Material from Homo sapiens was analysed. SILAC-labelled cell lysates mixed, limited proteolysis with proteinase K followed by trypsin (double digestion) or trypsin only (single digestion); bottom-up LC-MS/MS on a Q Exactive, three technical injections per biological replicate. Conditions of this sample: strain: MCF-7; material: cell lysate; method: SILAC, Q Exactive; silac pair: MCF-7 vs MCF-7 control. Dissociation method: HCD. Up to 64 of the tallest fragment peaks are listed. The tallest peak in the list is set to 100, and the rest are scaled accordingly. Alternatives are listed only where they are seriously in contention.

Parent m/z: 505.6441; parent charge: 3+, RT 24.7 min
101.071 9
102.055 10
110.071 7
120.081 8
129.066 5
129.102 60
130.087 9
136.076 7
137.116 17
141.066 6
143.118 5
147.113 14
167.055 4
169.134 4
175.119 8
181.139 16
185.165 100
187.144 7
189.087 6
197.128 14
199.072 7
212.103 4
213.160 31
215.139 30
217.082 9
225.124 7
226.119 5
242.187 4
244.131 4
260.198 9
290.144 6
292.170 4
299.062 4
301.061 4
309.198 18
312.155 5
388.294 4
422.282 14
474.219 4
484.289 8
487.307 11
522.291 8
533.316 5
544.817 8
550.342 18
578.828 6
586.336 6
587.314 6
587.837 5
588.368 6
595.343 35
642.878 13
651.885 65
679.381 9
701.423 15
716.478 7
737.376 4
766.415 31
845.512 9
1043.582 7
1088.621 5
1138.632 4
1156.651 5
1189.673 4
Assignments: {"147.113": "y1 +K", "260.198": "y2 +L", "388.294": "y3 +K", "588.368": "y5 +AE", "716.478": "y6 +K", "845.512": "y7 +E", "487.307": "y8++ +K", "1088.621": "y9 +D", "544.817": "y9++", "1189.673": "y10 +T", "595.343": "y10++", "651.885": "y11++ +I", "701.423": "y12++ +V", "213.160": "b2 +LV", "129.102": "y1-H2O", "130.087": "y1-NH3", "242.187": "y2-H2O", "586.336": "y10-H2O++", "642.878": "y11-H2O++", "185.165": "a2", "187.144": "int. IT-CO", "189.087": "int. TD-CO", "197.128": "int. IT-H2O", "199.072": "int. TD-H2O", "215.139": "int. IT", "217.082": "int. TD", "244.131": "int. DK", "474.219": "int. TDKE", "102.055": "E immonium"}
Putative IDs:
  LVITDKEKAEKLK | 99%
Modified residues: none; Chemical formula: C68H123N17O21; Precursor error: +1.7 ppm; Explained intensity: 64%; Backbone bonds with an ion: 11 of 12; From protein: Large ribosomal subunit protein eL38 (RPL38, P63173); Location: 45-57; Observed mass: 1513.910 Da; Order not fixed by the main ion series: A9-E10